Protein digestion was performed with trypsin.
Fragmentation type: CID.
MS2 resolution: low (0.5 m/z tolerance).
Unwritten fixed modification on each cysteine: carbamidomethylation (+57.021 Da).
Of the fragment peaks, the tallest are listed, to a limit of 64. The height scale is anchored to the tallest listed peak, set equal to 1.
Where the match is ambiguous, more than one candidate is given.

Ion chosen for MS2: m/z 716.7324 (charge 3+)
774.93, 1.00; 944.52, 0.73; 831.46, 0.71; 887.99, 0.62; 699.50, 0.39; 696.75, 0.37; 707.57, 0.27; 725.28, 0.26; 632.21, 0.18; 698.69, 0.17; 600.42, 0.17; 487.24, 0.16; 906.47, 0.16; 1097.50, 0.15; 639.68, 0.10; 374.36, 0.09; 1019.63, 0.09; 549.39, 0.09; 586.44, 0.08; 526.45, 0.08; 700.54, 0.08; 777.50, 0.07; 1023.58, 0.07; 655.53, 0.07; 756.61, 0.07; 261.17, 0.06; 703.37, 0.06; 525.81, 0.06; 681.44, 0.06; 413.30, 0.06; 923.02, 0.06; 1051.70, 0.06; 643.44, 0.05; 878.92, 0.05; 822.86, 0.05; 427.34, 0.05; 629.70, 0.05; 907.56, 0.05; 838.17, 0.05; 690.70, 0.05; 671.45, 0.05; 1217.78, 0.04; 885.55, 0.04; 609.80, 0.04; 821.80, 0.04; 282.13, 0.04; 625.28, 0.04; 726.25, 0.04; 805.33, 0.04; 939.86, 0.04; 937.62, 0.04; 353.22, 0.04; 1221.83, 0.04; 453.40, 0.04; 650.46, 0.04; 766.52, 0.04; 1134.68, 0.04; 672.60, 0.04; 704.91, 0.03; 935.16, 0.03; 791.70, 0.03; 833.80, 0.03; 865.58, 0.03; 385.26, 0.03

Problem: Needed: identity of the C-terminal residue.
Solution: Arginine, symbol R.

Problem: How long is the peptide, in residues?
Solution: Number of residues: 18.

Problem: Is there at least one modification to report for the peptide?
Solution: Yes, this peptide carries a heavy SILAC label on R9 and a heavy SILAC label on R18.

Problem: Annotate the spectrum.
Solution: 261.17 = b(2)+; 374.36 = b(3)+; 427.34 = y(3)+; 487.24 = b(4)+; 526.45 = b(9)++; 549.39 = y(9)++; 586.44 = y(15)-H2O+++; 600.42 = b(5)+; 625.28 = y(5)-H2O+; 632.21 = y(10)++; 639.68 = b(11)++; 643.44 = y(5)+; 681.44 = b(6)-H2O+; 696.75 = y(11)++; 699.50 = b(6)+; 700.54 = b(6)+ isotope; 725.28 = y(12)++ or y(6)-NH3+; 756.61 = b(7)+; 774.93 = y(13)++; 831.46 = y(14)++; 885.55 = b(8)+; 887.99 = y(15)++; 944.52 = y(16)++; 1051.70 = b(9)+; 1097.50 = y(9)+

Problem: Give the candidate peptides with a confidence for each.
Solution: LFILLVGER[Label:13C(6)15N(4)]PEEVTDLER[Label:13C(6)15N(4)] (high, 99%)

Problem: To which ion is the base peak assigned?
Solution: m/z 774.93, ion y(13)++, the last 13 residues (VGERPEEVTDLER), charge 2+.

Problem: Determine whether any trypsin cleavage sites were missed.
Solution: No missed sites.